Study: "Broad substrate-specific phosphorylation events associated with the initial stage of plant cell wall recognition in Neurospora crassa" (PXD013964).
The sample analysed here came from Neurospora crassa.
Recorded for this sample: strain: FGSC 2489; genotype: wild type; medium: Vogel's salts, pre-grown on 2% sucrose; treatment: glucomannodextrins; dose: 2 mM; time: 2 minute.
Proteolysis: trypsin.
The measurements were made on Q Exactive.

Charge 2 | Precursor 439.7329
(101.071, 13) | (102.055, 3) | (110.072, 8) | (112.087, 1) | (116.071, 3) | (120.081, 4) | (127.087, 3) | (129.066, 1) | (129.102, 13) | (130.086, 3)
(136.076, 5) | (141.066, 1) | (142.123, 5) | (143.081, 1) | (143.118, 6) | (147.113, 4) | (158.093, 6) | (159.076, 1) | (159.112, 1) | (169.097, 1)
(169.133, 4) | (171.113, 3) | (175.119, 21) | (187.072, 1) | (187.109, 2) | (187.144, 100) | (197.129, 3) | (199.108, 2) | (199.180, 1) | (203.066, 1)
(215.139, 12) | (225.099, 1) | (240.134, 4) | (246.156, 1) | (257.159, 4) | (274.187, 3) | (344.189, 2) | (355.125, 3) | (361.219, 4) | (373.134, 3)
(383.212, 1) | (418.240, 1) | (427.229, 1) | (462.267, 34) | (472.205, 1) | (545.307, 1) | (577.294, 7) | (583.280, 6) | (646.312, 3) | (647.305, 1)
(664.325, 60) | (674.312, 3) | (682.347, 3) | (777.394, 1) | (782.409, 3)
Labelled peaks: 175.119 (y1+), 274.187 (y2+), 361.219 (y3+), 462.267 (y4+), 577.294 (y5+), 664.325 (y6+), 215.139 (b2+), 158.093 (y1-NH3+), 257.159 (y2-NH3+), 344.189 (y3-NH3+), 646.312 (y6-H2O+), 647.305 (y6-NH3+), 197.129 (b2-H2O+), 187.144 (a2+), 159.112 (SV-CO internal), 169.097 (SV-H2O internal), 187.109 (SV internal), 203.066 (SD internal), 112.087 (imm R-NH3)
Hits:
  TLSDTSVR	0.99
Calculated monoisotopic mass: 877.4505 Da | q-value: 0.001 | Organism: Neurospora crassa | Order taken from the database: T1-L2